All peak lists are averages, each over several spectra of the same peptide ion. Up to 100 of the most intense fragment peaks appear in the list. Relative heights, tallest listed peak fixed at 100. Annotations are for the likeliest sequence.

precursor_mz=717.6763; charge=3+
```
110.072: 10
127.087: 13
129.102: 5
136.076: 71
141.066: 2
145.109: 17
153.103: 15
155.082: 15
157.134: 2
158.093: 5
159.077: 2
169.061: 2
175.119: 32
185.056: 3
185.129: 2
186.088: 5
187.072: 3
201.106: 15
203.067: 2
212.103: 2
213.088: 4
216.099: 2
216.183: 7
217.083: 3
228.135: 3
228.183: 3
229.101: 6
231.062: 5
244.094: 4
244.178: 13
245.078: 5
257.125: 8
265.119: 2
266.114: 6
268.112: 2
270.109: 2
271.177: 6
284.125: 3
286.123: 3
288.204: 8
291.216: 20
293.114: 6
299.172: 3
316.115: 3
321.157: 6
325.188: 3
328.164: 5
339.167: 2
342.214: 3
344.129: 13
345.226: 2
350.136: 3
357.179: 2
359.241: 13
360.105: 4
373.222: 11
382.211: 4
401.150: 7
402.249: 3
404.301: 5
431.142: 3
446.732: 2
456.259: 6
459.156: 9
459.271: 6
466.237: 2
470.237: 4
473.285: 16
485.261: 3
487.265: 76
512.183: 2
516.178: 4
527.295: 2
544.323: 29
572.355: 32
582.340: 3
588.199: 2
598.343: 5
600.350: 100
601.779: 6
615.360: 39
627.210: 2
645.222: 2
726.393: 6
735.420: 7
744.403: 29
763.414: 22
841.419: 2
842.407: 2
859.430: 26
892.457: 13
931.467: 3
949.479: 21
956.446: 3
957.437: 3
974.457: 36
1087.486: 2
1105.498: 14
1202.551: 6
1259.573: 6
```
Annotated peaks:
y1 +R: 175.119
y2 +I: 288.204
y3 +A: 359.241
y4 +N: 473.285
y5 +A: 544.323
y6 +A: 615.360
y7 +E: 744.403
y8 +D: 859.430
y9 +D: 974.457
y10 +M: 1105.498
y11 +P: 1202.551
y11 2+: 601.779
y12 +G: 1259.573
b1 +(+144.10)-V: 244.178
b2 +E: 373.222
b3 +N: 487.265
b4 +L: 600.350
b5 +Y: 763.414
b6 +E: 892.457
b7 +G: 949.479
y1-NH3: 158.093
y2-NH3: 271.177
y3-NH3: 342.214
y4-NH3: 456.259
y5-NH3: 527.295
y7-H2O: 726.393
y8-H2O: 841.419
y8-NH3: 842.407
y9-H2O: 956.446
y9-NH3: 957.437
y10-H2O: 1087.486
b3-NH3: 470.237
b4-H2O: 582.340
b7-H2O: 931.467
a1: 216.183
a2: 345.226
a3: 459.271
a4: 572.355
a5: 735.420
GP-CO internal: 127.087
GP internal: 155.082
AI-CO internal: 157.134
EG-CO internal: 159.077
EG-H2O internal: 169.061
AI internal: 185.129
AN internal: 186.088
EG internal: 187.072
PM-CO internal: 201.106
DD-CO internal: 203.067
EN-CO internal: 216.099
DE-CO internal: 217.083
NL internal: 228.135
PM internal: 229.101
DD internal: 231.062
EN internal: 244.094
DE internal: 245.078
AAN internal: 257.125
YE-CO internal: 265.119
EGP-H2O internal: 266.114
EGP internal: 284.125
GPM internal: 286.123
YE internal: 293.114
NAI internal: 299.172
DEA internal: 316.115
AANA internal: 328.164
ENL-H2O internal: 339.167
PMD internal: 344.129
YEG internal: 350.136
ENL internal: 357.179
DDE internal: 360.105
GPMD internal: 401.150
DDEA internal: 431.142
PMDD internal: 459.156
PMDDE internal: 588.199
immonium Y: 136.076
cleaved tag: 145.109
Match: (+144.10)-VENLYEGPMDDEAANAIR
Reliability: high, 99%
Not ruled out: n/a
Modifications: an iTRAQ 4-plex tag on the N-terminus | Elemental formula: C88[13C]3H143N24[15N]O33S | Calculated mass: 2150.0072 Da | Order not fixed by the main ion series: none

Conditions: Material from Plasmodium falciparum was analysed. Fragmentation used: HCD.